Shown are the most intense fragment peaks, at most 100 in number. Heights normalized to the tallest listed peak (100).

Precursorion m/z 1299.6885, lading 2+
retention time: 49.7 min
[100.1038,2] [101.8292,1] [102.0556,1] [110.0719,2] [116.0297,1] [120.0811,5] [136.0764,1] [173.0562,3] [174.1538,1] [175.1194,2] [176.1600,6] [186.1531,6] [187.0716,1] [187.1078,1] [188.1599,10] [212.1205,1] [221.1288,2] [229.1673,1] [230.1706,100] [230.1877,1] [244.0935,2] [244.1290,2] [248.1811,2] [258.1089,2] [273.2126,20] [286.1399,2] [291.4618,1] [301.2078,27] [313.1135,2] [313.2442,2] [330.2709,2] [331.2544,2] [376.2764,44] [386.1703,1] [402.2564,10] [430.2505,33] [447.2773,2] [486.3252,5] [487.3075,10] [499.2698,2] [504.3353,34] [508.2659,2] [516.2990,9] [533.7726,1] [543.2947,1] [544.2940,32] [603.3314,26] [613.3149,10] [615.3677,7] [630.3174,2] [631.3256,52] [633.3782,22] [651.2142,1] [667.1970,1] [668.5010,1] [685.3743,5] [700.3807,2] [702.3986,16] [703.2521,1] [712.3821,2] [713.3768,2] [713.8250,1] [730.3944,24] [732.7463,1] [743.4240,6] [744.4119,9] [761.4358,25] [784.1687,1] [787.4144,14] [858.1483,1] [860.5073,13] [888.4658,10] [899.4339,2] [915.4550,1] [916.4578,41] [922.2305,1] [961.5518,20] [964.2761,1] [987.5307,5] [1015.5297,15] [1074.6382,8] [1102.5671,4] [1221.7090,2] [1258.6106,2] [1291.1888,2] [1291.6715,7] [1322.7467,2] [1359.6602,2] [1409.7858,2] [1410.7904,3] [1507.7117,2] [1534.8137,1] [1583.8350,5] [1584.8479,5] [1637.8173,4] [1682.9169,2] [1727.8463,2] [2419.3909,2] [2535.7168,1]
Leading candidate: (+229.16)-AENSVGEVSSSTFLTVQEQK(+229.16) [99%]
Elemental formula: C106[13C]8H186N26[15N]2O40; Theoretical neutral mass: 2597.3590 Da; Backbone bonds with an ion: 19 of 19; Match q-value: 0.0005; Protein match: Titin (Ttn, A2ASS6); Position in protein: 8923-8942; Observed mass: 2597.362 Da
Fragment ions:
230.1706,whole tag
631.3256,b4
376.2764,y1
916.4578,b7
504.3353,y2
430.2505,b2
544.2940,b3
301.2078,b1
603.3314,a4
761.4358,y4
730.3944,b5
633.3782,y3
961.5518,y6
273.2126,a1
702.3986,a5
1015.5297,b8
787.4144,b6
860.5073,y5
402.2564,a2
487.3075,y2-NH3
613.3149,b4-H2O
888.4658,a7
516.2990,a3
744.4119,y4-NH3
1074.6382,y7
615.3677,y3-H2O
743.4240,y4-H2O
120.0811,imm F
486.3252,y2-H2O
987.5307,a8
1637.8173,b14
1102.5671,b9
1410.7904,y10 iso1
712.3821,b5-H2O
258.1089,internal-QE
899.4339,b7-NH3
286.1399,internal-VGE
1409.7858,y10
1221.7090,y8
1322.7467,y9
1682.9169,y13
1258.6106,b11-H2O
1507.7117,b13-NH3
244.0935,internal-EN
1359.6602,b12-H2O
244.1290,internal-SVG
386.1703,internal-QEQ
187.1078,internal-SV
187.0716,internal-GE
102.0556,imm E

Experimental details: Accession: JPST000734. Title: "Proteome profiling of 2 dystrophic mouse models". The biological material was derived from Mus musculus. Sample conditions: strain: C57BL/6 background; material: tibialis anterior muscle; health: mixed: healthy and Duchenne muscular dystrophy models; time: 16 weeks of age; multiplexed genotypes: wild type, mdx, mdx52 (3 mice each); fraction: IEF fraction 34. Proteins were digested with trypsin. The peptide ions were fragmented by HCD; the mass spectrometer was Q Exactive.